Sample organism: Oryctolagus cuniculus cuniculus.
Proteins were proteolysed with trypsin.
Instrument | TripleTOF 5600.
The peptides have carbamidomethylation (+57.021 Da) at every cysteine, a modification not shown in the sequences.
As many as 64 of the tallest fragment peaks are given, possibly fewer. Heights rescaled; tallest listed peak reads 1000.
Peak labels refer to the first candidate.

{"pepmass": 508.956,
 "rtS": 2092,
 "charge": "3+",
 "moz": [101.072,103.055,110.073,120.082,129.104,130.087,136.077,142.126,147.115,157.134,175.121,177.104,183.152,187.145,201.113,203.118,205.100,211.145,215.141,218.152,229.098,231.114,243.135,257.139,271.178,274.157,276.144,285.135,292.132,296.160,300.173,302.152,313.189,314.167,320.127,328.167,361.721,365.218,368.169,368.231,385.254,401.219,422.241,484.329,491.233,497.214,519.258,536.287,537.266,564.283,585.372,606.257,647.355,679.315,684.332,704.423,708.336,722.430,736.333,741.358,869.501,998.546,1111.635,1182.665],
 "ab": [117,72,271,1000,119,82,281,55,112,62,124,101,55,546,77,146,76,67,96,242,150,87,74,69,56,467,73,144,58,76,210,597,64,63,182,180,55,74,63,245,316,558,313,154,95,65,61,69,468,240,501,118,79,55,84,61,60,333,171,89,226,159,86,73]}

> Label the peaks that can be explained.
y1 at 175.12, y3 at 385.25, y4 at 484.33, y5 at 585.37, y6 at 722.43, y6 2+ at 361.72, y7 at 869.50, y8 at 998.55, y9 at 1111.64, y10 at 1182.67, b2 at 215.14, y2-NH3 at 271.18, y3-NH3 at 368.23, y6-H2O at 704.42, y11-NH3 2+ at 647.36, a2 at 187.15, internal LQA at 313.19, immonium Q at 101.07, immonium H at 110.07, immonium F at 120.08

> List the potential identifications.
- TLQALEFHTVPLR, probability 0.99

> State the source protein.
Galectin-3-binding protein (LGALS3BP, G1TFU9), residues 426 to 438.